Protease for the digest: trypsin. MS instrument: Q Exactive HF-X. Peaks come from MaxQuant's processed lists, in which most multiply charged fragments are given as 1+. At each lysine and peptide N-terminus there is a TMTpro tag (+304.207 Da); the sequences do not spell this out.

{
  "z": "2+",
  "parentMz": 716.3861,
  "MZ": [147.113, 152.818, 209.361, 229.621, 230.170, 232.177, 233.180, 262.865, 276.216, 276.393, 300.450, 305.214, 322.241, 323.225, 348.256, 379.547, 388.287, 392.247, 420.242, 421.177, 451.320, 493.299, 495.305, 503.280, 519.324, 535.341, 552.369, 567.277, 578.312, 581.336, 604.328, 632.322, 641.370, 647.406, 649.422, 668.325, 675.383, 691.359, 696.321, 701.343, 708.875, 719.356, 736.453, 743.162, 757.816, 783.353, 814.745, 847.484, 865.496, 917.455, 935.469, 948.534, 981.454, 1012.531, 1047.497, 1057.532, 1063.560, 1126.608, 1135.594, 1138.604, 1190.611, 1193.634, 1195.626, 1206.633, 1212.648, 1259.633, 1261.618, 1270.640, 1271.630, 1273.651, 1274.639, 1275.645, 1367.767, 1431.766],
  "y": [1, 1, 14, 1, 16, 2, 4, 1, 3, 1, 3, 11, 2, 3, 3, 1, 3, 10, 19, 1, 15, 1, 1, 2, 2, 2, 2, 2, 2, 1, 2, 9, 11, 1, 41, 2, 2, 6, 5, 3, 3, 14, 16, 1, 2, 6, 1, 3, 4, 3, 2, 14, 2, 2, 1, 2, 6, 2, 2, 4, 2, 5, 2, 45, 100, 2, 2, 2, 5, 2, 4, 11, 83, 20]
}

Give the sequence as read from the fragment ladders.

The precursor, m/z 716.3861 with charge state 2+, has neutral mass 1430.758 Da.

Beginning at water plus a proton (19.018), read the y ions from the C-terminus:
y1 451.320: +432.302 = K(+304.21)
y2 552.369: +101.049 = T
y3 649.422: +97.053 = P
y4 736.453: +87.031 = S
y5 865.496: +129.043 = E
y6 1012.531: +147.035 = M(+15.99)
MH+ minus the last y ion: 419.23 = D with the terminal +304.21

b series | from N-terminus | start H+ (1.007):
b1 420.242: +419.235 = D with the terminal +304.21
b2 567.277: +147.035 = M(+15.99)
b3 696.321: +129.044 = E
b4 783.353: +87.032 = S
b6 981.454: +198.101 = a mass that would fit P + T
How far from the last b ion to MH+ minus water? 432.30 = K(+304.21)

With a calculated mass of 1430.757 Da, DM[Oxidation]ESPTK is the matched peptide.

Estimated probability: 0.99
Ions assigned: 649.422 = y3, 1431.766 = prec, 420.242 = b1, 736.453 = y4, 451.320 = y1, 948.534 = y6-CH4SO, 719.356 = b4-CH4SO, 305.214 = tag ion, 392.247 = a1, 632.322 = b3-CH4SO, 783.353 = b4, 696.321 = b3, 865.496 = y5, 917.455 = b6-CH4SO, 847.484 = y5-H2O, 535.341 = y2-NH3, 552.369 = y2, 503.280 = b2-CH4SO, 668.325 = a3, 981.454 = b6, 1012.531 = y6, 567.277 = b2